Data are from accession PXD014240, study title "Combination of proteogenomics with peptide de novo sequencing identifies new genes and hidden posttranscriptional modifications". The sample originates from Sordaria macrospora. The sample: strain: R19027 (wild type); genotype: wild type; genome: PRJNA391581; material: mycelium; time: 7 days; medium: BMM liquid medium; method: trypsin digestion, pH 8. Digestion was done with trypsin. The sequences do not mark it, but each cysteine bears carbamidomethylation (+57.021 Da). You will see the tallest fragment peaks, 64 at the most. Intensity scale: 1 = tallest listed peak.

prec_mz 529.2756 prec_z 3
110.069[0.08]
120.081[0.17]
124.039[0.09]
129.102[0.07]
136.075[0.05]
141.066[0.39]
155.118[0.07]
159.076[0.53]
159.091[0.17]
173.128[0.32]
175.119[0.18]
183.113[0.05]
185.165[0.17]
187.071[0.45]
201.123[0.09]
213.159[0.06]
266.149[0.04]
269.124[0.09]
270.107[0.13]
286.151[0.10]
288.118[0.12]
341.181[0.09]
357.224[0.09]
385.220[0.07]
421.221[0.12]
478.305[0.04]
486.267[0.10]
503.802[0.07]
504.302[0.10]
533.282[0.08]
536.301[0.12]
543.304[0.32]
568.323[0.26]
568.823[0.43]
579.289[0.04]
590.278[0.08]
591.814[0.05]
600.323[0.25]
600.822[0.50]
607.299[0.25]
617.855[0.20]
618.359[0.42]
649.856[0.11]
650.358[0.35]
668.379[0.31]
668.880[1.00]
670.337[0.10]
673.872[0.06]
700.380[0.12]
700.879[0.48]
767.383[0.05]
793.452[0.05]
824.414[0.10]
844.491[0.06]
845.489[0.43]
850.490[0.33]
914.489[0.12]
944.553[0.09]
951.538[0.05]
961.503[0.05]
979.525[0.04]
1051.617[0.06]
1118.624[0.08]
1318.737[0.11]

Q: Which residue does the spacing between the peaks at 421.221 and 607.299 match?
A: With a residue mass of 186.079, tryptophan (W) matches the gap of 186.078.

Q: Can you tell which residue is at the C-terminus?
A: Arginine (R)

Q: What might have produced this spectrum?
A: GETVERPPIWVM[+15.9949]R
Confidence in the match: high, 99%

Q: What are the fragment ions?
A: 175.119 = y1, 421.221 = y3, 607.299 = y4, 914.489 = y7, 600.323 = y9²⁺, 649.856 = y10²⁺, 700.380 = y11²⁺, 187.071 = b2, 288.118 = b3, 979.525 = b9, 357.224 = y3-CH4SO, 543.304 = y4-CH4SO, 590.278 = y4-NH3, 850.490 = y7-CH4SO, 568.323 = y9-CH4SO²⁺, 591.814 = y9-NH3²⁺, 617.855 = y10-CH4SO²⁺, 668.379 = y11-CH4SO²⁺, 270.107 = b3-H2O, 961.503 = b9-H2O, 159.076 = a2, 385.220 = int. VER, 486.267 = int. TVER, 159.091 = immonium W

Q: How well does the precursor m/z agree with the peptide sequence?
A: Calculation gives m/z 529.2767, hence an error of -2.1 ppm.

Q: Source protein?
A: Uroporphyrinogen decarboxylase (SMACR_04821, A0A8S8ZYJ6), residues 48 to 60.

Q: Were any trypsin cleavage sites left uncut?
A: No missed cleavages.